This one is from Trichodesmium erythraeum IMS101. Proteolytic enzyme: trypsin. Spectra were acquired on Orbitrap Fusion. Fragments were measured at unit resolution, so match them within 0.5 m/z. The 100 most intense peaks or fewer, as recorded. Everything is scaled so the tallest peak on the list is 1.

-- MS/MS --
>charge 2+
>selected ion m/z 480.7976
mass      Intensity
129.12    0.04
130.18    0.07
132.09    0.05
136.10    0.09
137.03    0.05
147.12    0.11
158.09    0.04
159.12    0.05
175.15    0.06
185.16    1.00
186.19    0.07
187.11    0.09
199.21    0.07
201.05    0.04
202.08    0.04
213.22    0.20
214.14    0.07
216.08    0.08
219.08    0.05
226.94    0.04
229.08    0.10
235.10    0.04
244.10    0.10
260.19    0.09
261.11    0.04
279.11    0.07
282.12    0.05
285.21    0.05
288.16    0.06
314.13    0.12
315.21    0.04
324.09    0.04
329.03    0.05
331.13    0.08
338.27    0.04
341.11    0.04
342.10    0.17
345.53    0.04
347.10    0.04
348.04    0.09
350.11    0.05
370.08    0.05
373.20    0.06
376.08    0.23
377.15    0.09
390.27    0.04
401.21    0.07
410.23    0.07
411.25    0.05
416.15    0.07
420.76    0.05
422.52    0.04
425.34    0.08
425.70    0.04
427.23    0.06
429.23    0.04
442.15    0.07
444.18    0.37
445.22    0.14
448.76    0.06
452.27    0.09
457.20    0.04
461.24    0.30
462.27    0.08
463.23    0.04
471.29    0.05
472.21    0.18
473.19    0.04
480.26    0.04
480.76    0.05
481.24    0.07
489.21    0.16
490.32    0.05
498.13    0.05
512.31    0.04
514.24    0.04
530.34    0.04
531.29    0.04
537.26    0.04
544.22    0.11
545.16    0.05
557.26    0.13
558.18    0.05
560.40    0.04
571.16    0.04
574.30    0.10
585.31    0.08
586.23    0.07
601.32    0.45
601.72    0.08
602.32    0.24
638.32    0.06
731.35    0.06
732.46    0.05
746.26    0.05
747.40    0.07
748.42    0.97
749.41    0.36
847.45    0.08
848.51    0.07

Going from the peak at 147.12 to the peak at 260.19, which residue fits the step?
Observed 113.07, residue mass 113.08, matched to leucine or isoleucine (L/I).

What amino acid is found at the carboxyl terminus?
Lysine (K).

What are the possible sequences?
1) LVFGGNILK: almost certain, 99%

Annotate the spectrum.
147.12,y_1
260.19,y_2
373.20,y_3
244.10,y_4^2
544.22,y_5
601.32,y_6
748.42,y_7
847.45,y_8
213.22,b_2
129.12,y_1-18
731.35,y_7-17
185.16,a_2
545.16,y_5+i
749.41,y_7+i